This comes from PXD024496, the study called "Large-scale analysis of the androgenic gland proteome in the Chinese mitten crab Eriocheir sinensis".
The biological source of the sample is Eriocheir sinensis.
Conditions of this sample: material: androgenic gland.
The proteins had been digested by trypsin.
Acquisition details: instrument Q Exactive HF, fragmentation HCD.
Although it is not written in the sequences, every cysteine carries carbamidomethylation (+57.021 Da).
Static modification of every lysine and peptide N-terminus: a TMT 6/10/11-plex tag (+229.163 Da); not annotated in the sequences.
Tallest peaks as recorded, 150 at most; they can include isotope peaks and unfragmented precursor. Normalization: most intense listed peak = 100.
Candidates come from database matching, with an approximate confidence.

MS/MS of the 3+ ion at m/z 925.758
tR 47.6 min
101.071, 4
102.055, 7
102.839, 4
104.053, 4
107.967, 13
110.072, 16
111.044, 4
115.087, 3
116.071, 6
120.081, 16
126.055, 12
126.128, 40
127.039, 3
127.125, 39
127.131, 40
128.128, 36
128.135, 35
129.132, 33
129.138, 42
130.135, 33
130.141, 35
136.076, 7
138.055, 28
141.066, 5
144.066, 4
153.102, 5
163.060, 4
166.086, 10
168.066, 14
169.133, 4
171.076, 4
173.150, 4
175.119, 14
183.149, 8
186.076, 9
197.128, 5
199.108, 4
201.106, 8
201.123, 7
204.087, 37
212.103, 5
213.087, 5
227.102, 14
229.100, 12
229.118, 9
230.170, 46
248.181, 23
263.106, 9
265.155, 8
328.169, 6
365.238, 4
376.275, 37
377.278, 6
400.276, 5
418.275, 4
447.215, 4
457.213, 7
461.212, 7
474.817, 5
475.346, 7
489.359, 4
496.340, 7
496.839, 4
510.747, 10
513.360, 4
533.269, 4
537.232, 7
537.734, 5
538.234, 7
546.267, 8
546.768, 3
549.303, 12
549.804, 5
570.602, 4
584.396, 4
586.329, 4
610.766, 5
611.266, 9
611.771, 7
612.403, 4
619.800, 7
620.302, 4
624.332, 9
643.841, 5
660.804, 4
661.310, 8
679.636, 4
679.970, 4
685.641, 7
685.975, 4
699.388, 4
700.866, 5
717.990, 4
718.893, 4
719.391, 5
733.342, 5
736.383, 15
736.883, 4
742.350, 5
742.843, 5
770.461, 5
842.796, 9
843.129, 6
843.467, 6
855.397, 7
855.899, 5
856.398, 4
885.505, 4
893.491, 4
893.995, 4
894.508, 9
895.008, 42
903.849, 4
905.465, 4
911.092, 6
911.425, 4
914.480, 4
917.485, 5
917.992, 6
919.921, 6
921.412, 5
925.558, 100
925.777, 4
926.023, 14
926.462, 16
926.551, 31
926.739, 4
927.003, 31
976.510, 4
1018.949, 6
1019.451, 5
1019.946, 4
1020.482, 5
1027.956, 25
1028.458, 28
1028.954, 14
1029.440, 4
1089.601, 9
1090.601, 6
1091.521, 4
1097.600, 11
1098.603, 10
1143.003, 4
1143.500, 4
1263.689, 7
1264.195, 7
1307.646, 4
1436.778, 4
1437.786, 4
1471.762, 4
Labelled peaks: y1 +F (166.086); y2 +V (265.155); b4 (624.332); b6 +CH (921.412); b6++ (461.212); b7 +V (1020.482); b7++ (510.747); b8 +A (1091.521); b8++ (546.267); b9++ +F (619.800); b12++ +TSG (742.350); b14++ +PE (855.397); b15++ +E (919.921); b17++ +TD (1027.956); b12-H2O++ (733.342); b17-H2O++ (1018.949); internal PMV (328.169); internal PMVE (457.213); imm E (102.055); imm M (104.053); imm H (110.072); imm F (120.081); intact tag (230.170); tag reporter (126.128); tag reporter (127.125); tag reporter (127.131); tag reporter (128.128); tag reporter (128.135); tag reporter (129.132); tag reporter (129.138); tag reporter (130.135); tag reporter (130.141); b8++ M+1 (546.768); b9++ M+1 (620.302); b14++ M+1 (855.899); b14++ M+2 (856.398); b17-H2O++ M+1 (1019.451); b17-H2O++ M+2 (1019.946); b17++ M+1 (1028.458); b17++ M+2 (1028.954)
Possible identities:
- AAHDCHVAFTSGPEETDPMVEVF (very strong, 99%)
PTMs: only the fixed ones
Molecular formula: C118[13C]4H180N29[15N]O40S2
Intensity explained: 40%
Backbone bonds with an ion: 11 of 22
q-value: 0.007
Neutral mass: 2774.252 Da
Peptide ends: one end was not made by the enzyme
Order not fixed by the main ion series: A1-D4, C5-H6, T10-G12, P13-E14, T16-D17, P18-E21